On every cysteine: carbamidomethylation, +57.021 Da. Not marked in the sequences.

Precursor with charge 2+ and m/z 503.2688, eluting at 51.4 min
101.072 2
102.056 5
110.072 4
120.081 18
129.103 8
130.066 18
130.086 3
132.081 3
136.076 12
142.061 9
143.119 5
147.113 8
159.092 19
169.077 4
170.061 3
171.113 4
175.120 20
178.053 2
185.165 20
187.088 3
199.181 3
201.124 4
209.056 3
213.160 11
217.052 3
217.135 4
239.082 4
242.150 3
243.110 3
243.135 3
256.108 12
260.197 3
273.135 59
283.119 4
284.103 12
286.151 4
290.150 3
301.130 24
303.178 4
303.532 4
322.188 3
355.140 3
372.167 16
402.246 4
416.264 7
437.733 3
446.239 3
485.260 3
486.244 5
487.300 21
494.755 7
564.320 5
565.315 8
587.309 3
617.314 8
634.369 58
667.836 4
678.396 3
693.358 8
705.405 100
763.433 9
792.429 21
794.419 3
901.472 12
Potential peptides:
1) NWAFALQR (0.99)
Modified residues: none
Molecular formula: C47H68N14O11
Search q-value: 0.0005
Precursor neutral mass: 1004.523 Da
Residues whose order the peaks leave open: N1-W2
Assignments:
175.120 → y1
303.178 → y2
416.264 → y3
487.300 → y4
634.369 → y5
705.405 → y6
301.130 → b2
372.167 → b3
286.151 → y2-NH3
437.733 → y7-NH3^2
283.119 → b2-H2O
284.103 → b2-NH3
355.140 → b3-NH3
273.135 → a2
494.755 → precursor-NH3^2
242.150 → int LQ
290.150 → int AFA
101.072 → imm. Q
120.081 → imm. F
159.092 → imm. W

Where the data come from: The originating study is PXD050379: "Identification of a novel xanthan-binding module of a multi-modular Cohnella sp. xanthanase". organism=Cohnella sp. Conditions of this sample: strain: 56 VKM B-36720; genome: JAZDQE000000000; material: culture supernatant (secretome); extract: in-gel tryptic digest. Peptides were generated by digestion with trypsin. Instrument and fragmentation method: Q Exactive HF, HCD.